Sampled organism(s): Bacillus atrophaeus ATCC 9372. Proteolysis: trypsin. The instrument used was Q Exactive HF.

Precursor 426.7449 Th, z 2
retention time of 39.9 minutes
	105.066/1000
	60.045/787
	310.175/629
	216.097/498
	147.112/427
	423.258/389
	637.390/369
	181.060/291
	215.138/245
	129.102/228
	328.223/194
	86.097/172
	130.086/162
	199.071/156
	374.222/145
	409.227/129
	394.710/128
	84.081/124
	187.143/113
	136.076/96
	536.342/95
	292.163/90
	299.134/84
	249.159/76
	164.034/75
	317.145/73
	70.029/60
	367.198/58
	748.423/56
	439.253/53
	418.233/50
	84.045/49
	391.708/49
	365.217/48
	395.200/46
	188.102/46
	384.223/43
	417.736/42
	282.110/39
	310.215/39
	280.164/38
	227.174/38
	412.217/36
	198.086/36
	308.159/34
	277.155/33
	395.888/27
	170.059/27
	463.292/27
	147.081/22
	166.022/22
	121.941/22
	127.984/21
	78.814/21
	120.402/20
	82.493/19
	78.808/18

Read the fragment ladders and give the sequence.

Charge 2+ and m/z 426.7449 put the neutral mass of the precursor at 851.475 Da.

Here is the y series, read from the C-terminus and starting from water plus a proton (19.018):
y1 147.112: +128.094 = K
y2 310.175: +163.063 = Y
y3 423.258: +113.083 = L/I
y4 536.342: +113.084 = L/I
y5 637.390: +101.048 = T
Mass difference, last y ion to MH+: 215.09 = maybe N + T, or Q + S; order not shown

Reading from the N-terminal end, the b series starts at a proton (1.007):
b2 216.097: +215.090 = maybe N + T, or Q + S; order not shown
b3 317.145: +101.048 = T

What the steps support is <gap 215.090>TLLYK; they leave the rest open. Leu and Ile weigh the same, so both are written L.

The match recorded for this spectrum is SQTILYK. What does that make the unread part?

- SQ: calculated 215.091, observed 215.090
The whole peptide comes to 851.475 Da, against 851.475 measured.

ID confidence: confident
Ion assignments: 60.045 [a1], 310.175 [y2], 216.097 [b2], 147.112 [y1], 423.258 [y3], 637.390 [y5], 215.138 [int. TI], 129.102 [y1-H2O], 328.223 [int. TIL], 86.097 [Imm-L/I], 130.086 [y1-NH3], 199.071 [b2-NH3], 374.222 [y6-H2O^2], 84.081 [Imm-K-NH3], 187.143 [int. TI-CO], 136.076 [Imm-Y], 536.342 [y4], 292.163 [y2-H2O], 299.134 [b3-H2O], 249.159 [int. LY-CO], 317.145 [b3], 748.423 [y6-NH3], 418.233 [precursor-NH3^2], 84.045 [Imm-Q-NH3], 188.102 [a2], 417.736 [precursor-H2O^2], 227.174 [int. IL], 412.217 [b4-H2O], 198.086 [b2-H2O], 277.155 [int. LY]